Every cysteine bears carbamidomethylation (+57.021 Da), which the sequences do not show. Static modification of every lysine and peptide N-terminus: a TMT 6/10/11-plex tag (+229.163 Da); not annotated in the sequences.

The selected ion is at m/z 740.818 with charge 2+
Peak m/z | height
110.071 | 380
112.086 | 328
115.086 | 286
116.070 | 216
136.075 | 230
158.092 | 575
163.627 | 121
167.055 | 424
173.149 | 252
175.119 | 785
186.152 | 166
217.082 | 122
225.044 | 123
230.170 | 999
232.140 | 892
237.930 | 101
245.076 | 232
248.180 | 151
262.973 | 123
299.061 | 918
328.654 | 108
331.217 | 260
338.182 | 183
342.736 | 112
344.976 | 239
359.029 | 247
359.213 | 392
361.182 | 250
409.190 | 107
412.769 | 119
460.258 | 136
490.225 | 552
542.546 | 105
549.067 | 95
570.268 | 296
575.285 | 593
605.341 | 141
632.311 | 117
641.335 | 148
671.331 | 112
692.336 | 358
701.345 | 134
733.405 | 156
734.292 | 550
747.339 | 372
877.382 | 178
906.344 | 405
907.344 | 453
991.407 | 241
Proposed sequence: ETN[Deamidated]GN[Deamidated]EDEEGR - 99%
Modified residues: deamidation on N3 and deamidation on N5 | Calculated mass: 1479.6164 Da | Matched intensity: 57% | Backbone bonds with an ion: 9 of 10 | Source protein: Probable ATP-dependent RNA helicase DDX23 (DDX23, Q9BUQ8) | Residues: 224-234
Peak annotations:
112.086  imm. R-NH3
158.092  y1-NH3
175.119  y1
217.082  internal TN[Deamidated]
230.170  whole tag
232.140  y2
245.076  internal N[Deamidated]E
331.217  a1
359.213  b1
361.182  y3
460.258  b2
490.225  y4
575.285  b3
632.311  b4
734.292  y6
747.339  b5
906.344  y8
907.344  y8 isotope
991.407  b7

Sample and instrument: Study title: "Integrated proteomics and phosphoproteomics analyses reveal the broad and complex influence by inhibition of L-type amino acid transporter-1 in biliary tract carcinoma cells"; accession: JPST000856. Derived from Homo sapiens. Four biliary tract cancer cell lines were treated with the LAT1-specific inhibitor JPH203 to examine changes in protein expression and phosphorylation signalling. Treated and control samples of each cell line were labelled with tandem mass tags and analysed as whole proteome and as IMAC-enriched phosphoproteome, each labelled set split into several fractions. The protein sample was treated with trypsin for digestion. Recorded on Q Exactive.